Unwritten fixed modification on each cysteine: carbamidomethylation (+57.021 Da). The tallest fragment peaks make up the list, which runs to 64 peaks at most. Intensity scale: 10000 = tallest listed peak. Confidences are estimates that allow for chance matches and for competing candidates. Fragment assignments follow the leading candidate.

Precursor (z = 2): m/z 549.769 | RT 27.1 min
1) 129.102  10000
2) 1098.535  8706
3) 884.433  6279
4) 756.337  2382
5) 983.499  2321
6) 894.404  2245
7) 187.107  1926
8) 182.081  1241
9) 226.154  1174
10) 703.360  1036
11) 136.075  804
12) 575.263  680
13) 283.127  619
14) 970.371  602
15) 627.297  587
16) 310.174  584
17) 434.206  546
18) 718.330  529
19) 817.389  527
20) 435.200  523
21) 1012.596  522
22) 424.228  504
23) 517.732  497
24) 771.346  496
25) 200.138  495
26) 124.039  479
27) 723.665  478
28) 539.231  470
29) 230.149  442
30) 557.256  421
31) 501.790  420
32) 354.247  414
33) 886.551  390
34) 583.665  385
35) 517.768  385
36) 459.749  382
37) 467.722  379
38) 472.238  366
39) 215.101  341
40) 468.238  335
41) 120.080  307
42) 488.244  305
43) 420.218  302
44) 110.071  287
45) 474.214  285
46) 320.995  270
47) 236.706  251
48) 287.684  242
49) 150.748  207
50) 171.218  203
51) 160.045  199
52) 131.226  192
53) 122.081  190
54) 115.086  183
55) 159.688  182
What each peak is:
ion	m/z
y1 +Y	182.081
y2 +K	310.174
y5 +EST	627.297
y6 +E	756.337
y7 +K	884.433
y8 +V	983.499
b2 +DV	215.101
b4 +KE	472.238
y7-NH3++	434.206
b7-H2O	771.346
a2	187.107
internal-KEES	474.214
imm. Y	136.075
Suggested sequence: DVKEESTKY
Confidence: 99%
Modifications: none
Formula: C47H75N11O19
Monoisotopic mass: 1097.5241 Da
Explained intensity: 33%
Bonds covered: 6 of 8
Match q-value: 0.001
Order not shown by the fragments: E5-T7

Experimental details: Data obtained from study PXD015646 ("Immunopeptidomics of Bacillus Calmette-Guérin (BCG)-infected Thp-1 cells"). The sample: organism: Homo sapiens infected with Mycobacterium bovis BCG; strain: THP-1; material: macrophage-like cells (PMA-differentiated); treatment: infection with BCG-GFP; extract: HLA class I-bound peptides (W6/32 immunoprecipitation); fraction: pooled odd HPLC fractions. Data were acquired on peptides that had not been treated with a protease. Spectra were acquired on Orbitrap Fusion Lumos.